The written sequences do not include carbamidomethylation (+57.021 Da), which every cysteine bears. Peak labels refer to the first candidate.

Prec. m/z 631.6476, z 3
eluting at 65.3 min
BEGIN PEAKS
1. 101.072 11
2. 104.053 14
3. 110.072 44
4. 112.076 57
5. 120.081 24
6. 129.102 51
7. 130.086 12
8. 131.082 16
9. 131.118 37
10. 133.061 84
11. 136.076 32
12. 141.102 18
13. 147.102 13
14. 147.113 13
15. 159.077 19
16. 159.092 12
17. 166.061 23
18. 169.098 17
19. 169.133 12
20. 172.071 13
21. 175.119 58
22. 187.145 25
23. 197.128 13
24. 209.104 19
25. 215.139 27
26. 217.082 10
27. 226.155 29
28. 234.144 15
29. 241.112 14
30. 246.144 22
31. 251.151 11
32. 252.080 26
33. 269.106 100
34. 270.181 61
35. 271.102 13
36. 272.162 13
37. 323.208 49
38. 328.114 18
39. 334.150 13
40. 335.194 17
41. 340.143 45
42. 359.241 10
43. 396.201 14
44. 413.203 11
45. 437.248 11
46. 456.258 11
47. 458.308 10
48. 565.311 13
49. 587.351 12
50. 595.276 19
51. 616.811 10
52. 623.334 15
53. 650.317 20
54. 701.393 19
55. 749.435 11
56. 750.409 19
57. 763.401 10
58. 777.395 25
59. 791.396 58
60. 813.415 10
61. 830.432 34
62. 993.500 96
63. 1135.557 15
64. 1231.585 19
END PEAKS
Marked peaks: 104.053: Imm-M, 110.072: Imm-H, 129.102: y1-H2O, 130.086: y1-NH3, 147.113: y1, 159.092: y3-H2O 2+, 234.144: y2, 241.112: a2, 269.106: b2, 323.208: internal PPK, 328.114: internal PDD, 335.194: y3, 340.143: b3, 396.201: y7 2+, 595.276: y5, 650.317: internal PPKPDD, 777.395: y14 2+, 791.396: y7, 1231.585: y11
Shortlist:
1. MHAPPKPDDIPVMETSK, probability 0.99
Modifications: none
Theoretical neutral mass: 1891.9172 Da
Mass error: +2.0 ppm
Bond coverage: 8 of 16
Precursor neutral mass: 1891.921 Da
Order not shown by the fragments: M1-H2, P4-K6, P7-I10, P11-V12, M13-E14

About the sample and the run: Species sampled: Chlamydomonas reinhardtii. The study asks how different transition zone proteins control the protein composition of cilia in Chlamydomonas reinhardtii. Cilia were isolated from wild type and three transition zone mutants (tctn1, cep290, nphp4) and profiled by label-free proteomics. Sample details: strain: 21gr (CC-1690, mt+); genotype: wild type; material: cilia. Protease: trypsin. Peptides were fragmented with HCD and the spectra were recorded on Q Exactive HF.